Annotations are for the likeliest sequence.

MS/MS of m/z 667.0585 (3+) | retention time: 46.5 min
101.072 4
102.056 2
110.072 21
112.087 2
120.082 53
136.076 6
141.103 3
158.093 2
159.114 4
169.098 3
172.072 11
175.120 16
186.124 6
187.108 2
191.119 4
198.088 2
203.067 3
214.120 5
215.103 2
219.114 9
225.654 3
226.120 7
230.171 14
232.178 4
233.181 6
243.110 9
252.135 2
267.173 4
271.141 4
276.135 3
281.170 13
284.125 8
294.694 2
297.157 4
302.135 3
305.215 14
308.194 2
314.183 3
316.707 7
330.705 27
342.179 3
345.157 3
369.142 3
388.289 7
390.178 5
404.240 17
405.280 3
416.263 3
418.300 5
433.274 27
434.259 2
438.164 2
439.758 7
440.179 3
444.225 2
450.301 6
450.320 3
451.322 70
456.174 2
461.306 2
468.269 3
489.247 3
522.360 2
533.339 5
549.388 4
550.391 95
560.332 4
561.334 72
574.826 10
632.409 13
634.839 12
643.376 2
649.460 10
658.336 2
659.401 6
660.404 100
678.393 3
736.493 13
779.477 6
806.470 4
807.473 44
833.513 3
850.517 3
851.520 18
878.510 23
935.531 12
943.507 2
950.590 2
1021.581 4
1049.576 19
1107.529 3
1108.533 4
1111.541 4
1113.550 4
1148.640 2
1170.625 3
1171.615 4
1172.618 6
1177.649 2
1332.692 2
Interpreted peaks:
451.32  y1 +K(+304.21)
550.39  y2 +V
649.46  y3 +V
736.49  y4 +S
851.52  y5 +D
950.59  y6 +V
433.27  b1 +(+304.21)-Q
561.33  b2 +Q
660.40  b3 +V
807.47  b4 +F
878.51  b5 +A
935.53  b6 +G
1049.58  b7 +N
1148.64  b8 +V
833.51  y5-H2O
643.38  b3-NH3
1332.69  b10-H2O
405.28  a1
533.34  a2
632.41  a3
779.48  a4
850.52  a5
1021.58  a7
159.11  int. SV-CO
169.10  int. SV-H2O
172.07  int. GN
186.12  int. NV-CO
187.11  int. SV
191.12  int. FA-CO
203.07  int. DS
214.12  int. NV
215.10  int. VD
219.11  int. FA
243.11  int. AGN
271.14  int. GNV
276.14  int. FAG
284.13  int. VDS-H2O
302.14  int. VDS
342.18  int. AGNV
390.18  int. FAGN
101.07  Q immonium
120.08  F immonium
305.22  tag ion
First choice: (+304.21)-QQVFAGNVDSVVK(+304.21)
ID confidence: 99%
Modifications: a TMTpro tag on the N-terminus and a TMTpro tag on K13; Chemical formula: C77[13C]14H149N19[15N]4O26; Theoretical neutral mass: 1998.1395 Da; Explained intensity: 70%; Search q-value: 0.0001; From protein: Ras GTPase-activating-like protein IQGAP2 (Iqgap2, Q3UQ44); Protein positions: 714-726; Organism: Mus musculus

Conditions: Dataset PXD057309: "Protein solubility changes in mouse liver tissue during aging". Organism: Mus musculus. The protease here was trypsin. Instrument: Orbitrap Exploris 480; fragmentation: HCD.